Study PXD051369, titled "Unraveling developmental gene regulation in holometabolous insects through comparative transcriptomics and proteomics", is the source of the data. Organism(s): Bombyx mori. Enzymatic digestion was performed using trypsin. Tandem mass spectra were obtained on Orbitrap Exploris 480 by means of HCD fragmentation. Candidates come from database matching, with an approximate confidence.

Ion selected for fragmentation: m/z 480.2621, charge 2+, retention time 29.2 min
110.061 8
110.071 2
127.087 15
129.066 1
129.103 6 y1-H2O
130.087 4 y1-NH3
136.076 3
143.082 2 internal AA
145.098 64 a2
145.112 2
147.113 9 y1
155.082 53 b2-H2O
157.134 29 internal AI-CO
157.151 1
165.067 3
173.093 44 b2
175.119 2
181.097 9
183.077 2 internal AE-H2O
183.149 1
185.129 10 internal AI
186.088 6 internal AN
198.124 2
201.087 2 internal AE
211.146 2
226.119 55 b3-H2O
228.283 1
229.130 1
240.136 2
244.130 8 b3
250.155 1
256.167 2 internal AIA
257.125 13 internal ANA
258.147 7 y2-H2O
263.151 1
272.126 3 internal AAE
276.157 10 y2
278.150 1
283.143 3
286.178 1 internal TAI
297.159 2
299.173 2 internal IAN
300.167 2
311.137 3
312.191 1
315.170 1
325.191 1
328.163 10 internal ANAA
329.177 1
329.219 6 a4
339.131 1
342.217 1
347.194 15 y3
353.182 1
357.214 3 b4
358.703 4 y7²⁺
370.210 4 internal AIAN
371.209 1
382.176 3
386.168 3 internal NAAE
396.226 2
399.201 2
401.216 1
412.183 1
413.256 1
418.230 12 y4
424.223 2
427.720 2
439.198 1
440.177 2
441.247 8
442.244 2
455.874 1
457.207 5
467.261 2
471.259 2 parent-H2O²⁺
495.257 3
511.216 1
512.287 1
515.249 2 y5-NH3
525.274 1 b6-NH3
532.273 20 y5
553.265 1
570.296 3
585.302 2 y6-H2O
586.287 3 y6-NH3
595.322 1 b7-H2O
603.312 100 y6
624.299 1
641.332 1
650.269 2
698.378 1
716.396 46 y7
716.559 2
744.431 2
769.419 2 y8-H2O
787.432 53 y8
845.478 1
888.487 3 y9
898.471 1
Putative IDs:
  ATAIANAAEK	firm
Chemical formula: C40H70N12O15 | Calculated mass: 958.5084 Da | Bonds covered: 9 of 9 | Neutral mass: 958.510 Da